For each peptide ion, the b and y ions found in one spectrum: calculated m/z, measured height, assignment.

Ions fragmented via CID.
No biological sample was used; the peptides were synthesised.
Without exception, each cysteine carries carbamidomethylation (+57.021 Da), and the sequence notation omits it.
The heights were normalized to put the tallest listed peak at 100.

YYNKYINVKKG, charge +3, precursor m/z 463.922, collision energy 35
204.1343 9 y2
216.1525 1 y4^2
273.1739 4 y5^2
285.1396 1 b4^2
327.1339 14 b2
329.7159 7 y6^2
332.2292 13 y3
366.6712 4 b5^2
411.2476 10 y7^2
423.2133 5 b6^2
431.2976 15 y4
441.1768 9 b3
475.2951 9 y8^2
480.2347 5 b7^2
529.7689 6 b8^2
532.3166 100 y9^2
545.3406 29 y5
569.2719 8 b4
593.8164 7 b9^2
613.8482 98 y10^2
657.8639 6 b10^2
658.4246 13 y6
732.3351 11 b5
821.4880 9 y7
845.4192 2 b6
959.4622 2 b7

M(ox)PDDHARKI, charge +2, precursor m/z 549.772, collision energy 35
244.1712 15 y4^2
245.0954 16 b2
260.1969 9 y2
306.6078 2 b5^2
312.7007 13 y5^2
342.1263 8 b6^2
360.1224 22 b3
370.2141 10 y6^2
416.2980 14 y3
420.1769 3 b7^2
427.7276 82 y7^2
475.1493 91 b4
476.2540 47 y8^2
484.2244 78 b8^2
487.3351 19 y4
612.2083 8 b5
624.3940 100 y5
683.2454 8 b6
739.4210 49 y6
839.3464 10 b7
854.4479 17 y7
951.5007 12 y8

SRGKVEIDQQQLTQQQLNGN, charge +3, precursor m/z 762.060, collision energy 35
244.1404 2 b2
304.1252 5 y3
329.1876 1 b6^2
385.7296 11 b7^2
417.2092 4 y4
429.2568 3 b4
443.2431 11 b8^2
507.2724 9 b9^2
528.3253 8 b5
545.2678 9 y5
571.3016 18 b10^2
635.3309 20 b11^2
657.3679 7 b6
673.3264 14 y6
691.8730 55 b12^2
742.3968 30 b13^2
770.4519 6 b7
801.3849 10 y7
806.4261 58 b14^2
870.4554 61 b15^2
885.4789 18 b8
902.4326 25 y8
934.4847 72 b16^2
991.0267 100 b17^2
992.5084 40 y17^2
1013.5374 2 b9
1015.5167 10 y9
1021.0191 3 y18^2
1048.0482 45 b18^2
1076.5588 28 b19^2
1143.5753 5 y10
1271.6339 4 y11
1382.7386 2 b12
1399.6924 2 y12
1514.7194 2 y13

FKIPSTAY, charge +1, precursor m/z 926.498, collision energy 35
354.1660 2 y3
389.2547 4 b3
441.1980 2 y4
486.3075 3 b4
538.2507 100 y5
573.3395 2 b5
651.3348 26 y6
674.3872 14 b6
745.4243 45 b7

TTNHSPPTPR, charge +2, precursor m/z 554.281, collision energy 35
175.1190 8 y1
272.1717 10 y2
317.1456 2 b3
319.6483 1 b6^2
327.6821 5 y6^2
396.2116 18 y7^2
418.6985 3 b8^2
453.2330 25 y8^2
454.2045 36 b4
467.2249 3 b9^2
470.2722 12 y4
503.7569 15 y9^2
541.2365 53 b5
567.3250 100 y5
638.2892 4 b6
654.3569 73 y6
791.4158 15 y7
836.3897 11 b8
905.4588 6 y8
933.4424 4 b9

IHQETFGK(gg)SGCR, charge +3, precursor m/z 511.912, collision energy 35
175.1190 3 y1
240.1052 3 y4^2
251.1503 29 b2
305.1532 1 b5^2
335.1496 8 y2
361.1741 17 y5^2
378.6874 3 b6^2
379.2088 7 b3
389.6849 23 y6^2
392.1711 42 y3
407.1981 7 b7^2
463.2191 24 y7^2
479.2031 100 y4
528.2671 22 b8^2
571.7831 10 b9^2
578.2642 9 y9^2
600.2938 5 b10^2
609.2991 16 b5
642.2935 80 y10^2
680.3091 4 b11^2
710.8229 22 y11^2
721.3410 12 y5
756.3675 16 b6
778.3624 14 y6
813.3890 9 b7
925.4308 2 y7
1026.4785 1 y8